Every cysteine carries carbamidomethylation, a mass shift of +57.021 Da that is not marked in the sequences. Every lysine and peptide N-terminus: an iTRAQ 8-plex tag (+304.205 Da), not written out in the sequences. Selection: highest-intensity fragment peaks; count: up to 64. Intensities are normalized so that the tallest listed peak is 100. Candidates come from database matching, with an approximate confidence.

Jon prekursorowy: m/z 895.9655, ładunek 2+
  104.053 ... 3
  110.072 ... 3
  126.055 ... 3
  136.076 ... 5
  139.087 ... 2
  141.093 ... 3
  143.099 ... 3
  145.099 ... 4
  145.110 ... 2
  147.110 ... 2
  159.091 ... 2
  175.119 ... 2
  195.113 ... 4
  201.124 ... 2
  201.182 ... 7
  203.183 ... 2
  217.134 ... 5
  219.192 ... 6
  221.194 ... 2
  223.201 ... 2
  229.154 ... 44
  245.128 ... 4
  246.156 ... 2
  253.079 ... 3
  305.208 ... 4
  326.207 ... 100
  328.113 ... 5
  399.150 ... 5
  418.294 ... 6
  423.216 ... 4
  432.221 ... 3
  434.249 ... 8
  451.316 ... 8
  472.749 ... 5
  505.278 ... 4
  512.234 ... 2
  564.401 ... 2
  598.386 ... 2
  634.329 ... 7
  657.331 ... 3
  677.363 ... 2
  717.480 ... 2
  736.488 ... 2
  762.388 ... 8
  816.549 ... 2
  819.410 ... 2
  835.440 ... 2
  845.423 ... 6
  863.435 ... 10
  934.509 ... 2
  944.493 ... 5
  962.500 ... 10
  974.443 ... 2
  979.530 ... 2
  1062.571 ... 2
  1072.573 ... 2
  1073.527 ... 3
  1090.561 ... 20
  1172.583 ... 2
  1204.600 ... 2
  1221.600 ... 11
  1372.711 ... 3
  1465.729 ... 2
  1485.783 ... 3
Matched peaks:
- y3+, 326.207
- y2+, 229.154
- b7+, 1090.561
- b8+, 1221.600
- b6+, 962.500
- b5+, 863.435
- b4+, 762.388
- b1+, 434.249
- b3+, 634.329
- b5-H2O+, 845.423
- internal PF-CO, 217.134
- b6-H2O+, 944.493
- internal PF, 245.128
- internal PP, 195.113
- cleaved tag, 305.208
- b7-NH3+, 1073.527
- immonium M, 104.053
- a7+, 1062.571
- b10+, 1465.729
- a6+, 934.509
- a5+, 835.440
- internal TV, 201.124
Peptide call: EAEQTVQMPFPPL, very high
Modifications: only the fixed ones; Formula: C74[13C]7H127N18[15N]O24S; Precursor error: -3.5 ppm; Cleavages seen: 9 of 12; Specificity: one end was not made by the enzyme; Stretches of unproven order: A2-E3, P9-F10, P12-L13

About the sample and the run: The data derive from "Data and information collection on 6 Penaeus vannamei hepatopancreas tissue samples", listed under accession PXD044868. Sample from Penaeus vannamei. Recorded for this sample: material: hepatopancreas; treatment: white spot syndrome virus infection; time: 12 h post infection. The sample was digested using trypsin. The instrument used was Q Exactive HF.